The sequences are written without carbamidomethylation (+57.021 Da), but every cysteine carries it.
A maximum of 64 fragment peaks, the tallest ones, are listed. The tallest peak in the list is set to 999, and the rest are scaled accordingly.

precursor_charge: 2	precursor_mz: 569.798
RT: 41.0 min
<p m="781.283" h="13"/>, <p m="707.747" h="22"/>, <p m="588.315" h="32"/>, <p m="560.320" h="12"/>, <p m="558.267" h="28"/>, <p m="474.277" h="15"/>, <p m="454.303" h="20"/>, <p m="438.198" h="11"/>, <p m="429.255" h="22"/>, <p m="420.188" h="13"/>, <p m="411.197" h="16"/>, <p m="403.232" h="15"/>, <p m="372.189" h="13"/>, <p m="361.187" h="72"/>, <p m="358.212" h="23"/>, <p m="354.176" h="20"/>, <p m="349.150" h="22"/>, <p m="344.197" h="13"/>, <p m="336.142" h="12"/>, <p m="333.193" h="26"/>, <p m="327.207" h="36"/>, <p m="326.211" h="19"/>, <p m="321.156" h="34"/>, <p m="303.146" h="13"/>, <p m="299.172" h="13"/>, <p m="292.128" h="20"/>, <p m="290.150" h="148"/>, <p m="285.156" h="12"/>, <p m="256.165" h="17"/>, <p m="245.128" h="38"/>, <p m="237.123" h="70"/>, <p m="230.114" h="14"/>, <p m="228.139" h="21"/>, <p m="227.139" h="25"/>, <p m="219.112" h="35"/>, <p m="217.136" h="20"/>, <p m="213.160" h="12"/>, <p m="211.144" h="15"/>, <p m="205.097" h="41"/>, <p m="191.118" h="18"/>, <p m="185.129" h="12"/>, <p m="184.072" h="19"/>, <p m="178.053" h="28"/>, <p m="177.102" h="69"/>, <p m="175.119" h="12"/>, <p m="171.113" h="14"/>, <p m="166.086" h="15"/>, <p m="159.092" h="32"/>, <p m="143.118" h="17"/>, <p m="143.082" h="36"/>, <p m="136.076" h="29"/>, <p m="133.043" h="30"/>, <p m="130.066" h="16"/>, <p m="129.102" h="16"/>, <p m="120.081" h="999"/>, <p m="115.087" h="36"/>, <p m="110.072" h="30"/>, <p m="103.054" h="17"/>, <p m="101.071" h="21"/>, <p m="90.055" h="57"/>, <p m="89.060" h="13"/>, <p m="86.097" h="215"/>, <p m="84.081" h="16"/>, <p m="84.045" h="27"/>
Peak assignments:
ion	m/z
y1	90.055
y2	237.123
y5	438.198
b2	143.082
b3	290.150
b4	361.187
b7	588.315
y2-H2O	219.112
y5-H2O	420.188
a2	115.087
a4	333.193
a7	560.320
int. LG-CO	143.118
int. LG	171.113
int. GF-CO	177.102
int. AL	185.129
int. GF	205.097
int. GGLG	285.156
int. SGF	292.128
int. ALGG	299.172
int. GSGF	349.150
int. AFAL	403.232
immonium L/I	86.097
immonium F	120.081
Match: AAFALGGLGSGFA (99%)
Monoisotopic mass: 1137.5819 Da
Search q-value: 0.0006
Source protein: Multifunctional protein CAD (CAD, P27708)
Specificity: one end was not made by the enzyme
Residues the ladder does not order: L5-G7, G9-G11

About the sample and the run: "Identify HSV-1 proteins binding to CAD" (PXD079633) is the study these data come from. Sample species: Homo sapiens. The study asks which herpes simplex virus 1 proteins bind the host enzyme CAD, which HSV-1 activates to drive pyrimidine synthesis and RelA deamidation. HEK293T cells expressing Flag-tagged CAD were infected with HSV-1, and CAD complexes were pulled down with anti-Flag beads (IgG beads as control) for LC-MS/MS identification of interacting proteins. Anti-Flag or IgG agarose pull-down from HSV-1-infected HEK293T expressing Flag-CAD; on-bead DTT/IAA reduction-alkylation, trypsin digestion, C18 desalting; C18 PepMap nanoLC, Q Exactive positive mode, top-14 DDA; Proteome Discoverer SEQUEST with Minora label-free quantification. Sample conditions: strain: HEK293T; material: cell lysate; genotype: overexpression of Flag-tagged CAD; treatment: HSV-1 infection. Enzymatic digestion was performed using trypsin. The spectra come from Q Exactive, and fragmentation was by HCD.